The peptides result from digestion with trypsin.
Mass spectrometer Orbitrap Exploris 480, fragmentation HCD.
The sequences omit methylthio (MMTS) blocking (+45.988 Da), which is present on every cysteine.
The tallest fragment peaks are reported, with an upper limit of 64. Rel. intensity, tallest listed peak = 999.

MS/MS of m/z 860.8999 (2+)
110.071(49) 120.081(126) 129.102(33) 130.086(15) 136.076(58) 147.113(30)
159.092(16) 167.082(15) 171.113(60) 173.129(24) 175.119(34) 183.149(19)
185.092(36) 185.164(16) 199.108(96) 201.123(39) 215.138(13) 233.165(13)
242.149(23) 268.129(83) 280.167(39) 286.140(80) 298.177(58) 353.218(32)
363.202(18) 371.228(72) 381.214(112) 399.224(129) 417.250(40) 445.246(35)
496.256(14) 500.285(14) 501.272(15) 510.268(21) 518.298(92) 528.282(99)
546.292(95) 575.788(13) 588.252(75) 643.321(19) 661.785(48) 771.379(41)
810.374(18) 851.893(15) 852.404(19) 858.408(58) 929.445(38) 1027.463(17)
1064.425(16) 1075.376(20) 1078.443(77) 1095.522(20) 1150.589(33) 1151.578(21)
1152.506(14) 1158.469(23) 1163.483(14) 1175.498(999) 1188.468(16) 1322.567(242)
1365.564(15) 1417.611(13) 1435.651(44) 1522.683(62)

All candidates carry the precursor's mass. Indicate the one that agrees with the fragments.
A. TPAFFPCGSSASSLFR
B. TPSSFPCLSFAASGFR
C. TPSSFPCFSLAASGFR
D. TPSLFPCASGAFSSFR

D; TPSLFPCASGAFSSFR. How many b and y ions does each candidate match? 4 for A, 6 for B, 6 for C and 18 for D.

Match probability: 0.99
Fragment assignments: immonium F 120.081 | int(PS-H2O) 167.082 | a2+ 171.113 | int(SL-CO) 173.129 | y1+ 175.119 | int(PS) 185.092 | b2+ 199.108 | int(SL) 201.123 | b3-H2O+ 268.129 | int(PSL-H2O) 280.167 | b3+ 286.140 | int(PSL) 298.177 | a4+ 371.228 | b4-H2O+ 381.214 | b4+ 399.224 | int(PSLF) 445.246 | y4+ 496.256 | a5+ 518.298 | b5-H2O+ 528.282 | b5+ 546.292 | y11++ 588.252 | y5+ 643.321 | y12++ 661.785 | y7+ 771.379 | y15++ 810.374 | precursor-H2O++ 851.893 | y8+ 858.408 | y9+ 929.445 | y10+ 1078.443 | y11-NH3+ 1158.469 | y11+ 1175.498 | y12+ 1322.567 | y13+ 1435.651 | y14+ 1522.683